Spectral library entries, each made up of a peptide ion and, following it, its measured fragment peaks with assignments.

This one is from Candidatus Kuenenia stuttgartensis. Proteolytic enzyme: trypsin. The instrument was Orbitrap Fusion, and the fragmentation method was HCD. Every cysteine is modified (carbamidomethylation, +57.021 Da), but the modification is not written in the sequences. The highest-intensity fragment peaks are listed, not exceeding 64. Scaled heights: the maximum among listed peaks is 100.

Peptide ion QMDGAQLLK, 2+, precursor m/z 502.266
120.082 -- 12; 129.067 -- 5 <internal GA>; 129.103 -- 38 <y1-H2O>; 130.087 -- 27 <y1-NH3>; 133.062 -- 6; 136.077 -- 13; 143.119 -- 12; 147.114 -- 58 <y1>; 157.135 -- 7; 167.083 -- 95;
173.130 -- 6; 175.120 -- 6; 178.054 -- 7; 184.109 -- 24; 185.130 -- 8; 199.182 -- 18 <internal LL-CO>; 200.141 -- 8; 201.125 -- 5; 210.027 -- 5; 214.102 -- 18;
215.086 -- 25; 215.140 -- 5; 227.177 -- 10 <internal LL>; 232.113 -- 14 <a2>; 235.146 -- 6; 242.097 -- 10 <b2-H2O>; 242.152 -- 8 <internal QL>; 242.188 -- 7 <y2-H2O>; 243.081 -- 29 <b2-NH3>; 244.094 -- 7 <internal DGA>;
257.126 -- 9 <internal GAQ>; 260.198 -- 36 <y2>; 284.199 -- 6; 307.125 -- 9; 318.183 -- 8; 355.236 -- 5 <internal QLL>; 357.125 -- 7 <b3-H2O>; 358.109 -- 12 <b3-NH3>; 370.211 -- 9 <internal GAQL>; 372.154 -- 16 <internal DGAQ>;
373.283 -- 22 <y3>; 415.131 -- 31 <b4-NH3>; 440.162 -- 6; 458.173 -- 6; 483.332 -- 6 <y4-H2O>; 484.316 -- 14 <y4-NH3>; 485.184 -- 15 <b5-H2O>; 485.238 -- 17; 486.168 -- 19 <b5-NH3>; 493.263 -- 90 <parent-H2O++>;
511.757 -- 5; 572.380 -- 17 <y5>; 613.244 -- 60 <b6-H2O>; 614.227 -- 6 <b6-NH3>; 629.402 -- 52 <y6>; 661.332 -- 9; 696.851 -- 10; 698.333 -- 10; 726.328 -- 47 <b7-H2O>; 726.419 -- 8 <y7-H2O>;
744.430 -- 100 <y7>; 777.394 -- 26; 839.413 -- 14 <b8-H2O>; 875.471 -- 14 <y8>
Confidence: confident

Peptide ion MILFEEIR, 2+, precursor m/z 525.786
120.081 -- 3 <Imm-F>; 123.531 -- 1; 129.103 -- 1; 136.076 -- 1; 139.457 -- 1; 158.093 -- 1 <y1-NH3>; 172.116 -- 19; 173.472 -- 3; 175.120 -- 6 <y1>; 176.021 -- 1;
178.054 -- 5; 179.038 -- 3; 193.000 -- 2; 199.182 -- 2; 206.031 -- 3; 210.027 -- 29; 211.011 -- 30; 217.138 -- 82 <a2>; 233.166 -- 5 <internal LF-CO>; 245.133 -- 22 <b2>;
259.094 -- 1 <internal EE>; 261.161 -- 2 <internal LF>; 271.178 -- 1 <y2-NH3>; 277.120 -- 1 <internal FE>; 278.035 -- 2; 279.019 -- 2; 288.205 -- 12 <y2>; 296.046 -- 1; 358.218 -- 3 <b3>; 406.163 -- 2 <internal FEE>;
417.248 -- 6 <y3>; 490.054 -- 2; 519.248 -- 2 <internal LFEE>; 546.291 -- 18 <y4>; 686.365 -- 2; 693.360 -- 48 <y5>; 789.418 -- 2 <y6-NH3>; 806.445 -- 100 <y6>; 919.530 -- 12 <y7>
Confidence: confident

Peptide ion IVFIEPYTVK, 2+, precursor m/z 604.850
120.081 -- 30 <Imm-F>; 129.103 -- 3 <y1-H2O>; 136.076 -- 7 <Imm-Y>; 147.114 -- 4 <y1>; 173.130 -- 2; 175.120 -- 2; 178.054 -- 5; 185.166 -- 85 <a2>; 210.026 -- 2; 213.161 -- 49 <b2>;
217.098 -- 4; 219.114 -- 2; 219.150 -- 5 <internal VF-CO>; 233.130 -- 2 <internal PY-CO>; 233.166 -- 28 <internal FI-CO>; 234.125 -- 3; 243.135 -- 3 <internal IE>; 245.093 -- 7; 246.183 -- 3 <y2>; 247.145 -- 4 <internal VF>;
261.125 -- 3 <internal PY>; 261.161 -- 10 <internal FI>; 262.120 -- 40; 315.208 -- 5; 318.183 -- 3; 330.183 -- 2; 344.162 -- 7 <internal PYT-H2O>; 347.231 -- 8 <y3>; 360.230 -- 16 <b3>; 362.173 -- 7 <internal PYT>;
390.204 -- 5 <internal FIE>; 417.214 -- 4; 431.267 -- 5; 443.231 -- 5; 455.195 -- 3; 461.242 -- 4 <internal PYTV>; 473.205 -- 3; 489.273 -- 2 <internal VFIE>; 491.216 -- 2 <internal EPYT>; 510.295 -- 3 <y4>;
554.265 -- 3; 571.217 -- 2; 572.274 -- 3; 588.244 -- 3; 589.338 -- 5 <y5-H2O>; 590.286 -- 2; 607.348 -- 71 <y5>; 621.338 -- 5; 685.359 -- 2; 687.313 -- 3;
714.381 -- 2; 718.381 -- 21 <y6-H2O>; 733.360 -- 2; 736.392 -- 38 <y6>; 751.370 -- 3; 816.391 -- 3; 832.428 -- 4; 833.420 -- 31; 849.476 -- 32 <y7>; 850.438 -- 3;
946.504 -- 2; 978.534 -- 3 <y8-H2O>; 996.545 -- 100 <y8>; 1095.614 -- 10 <y9>
Confidence: confident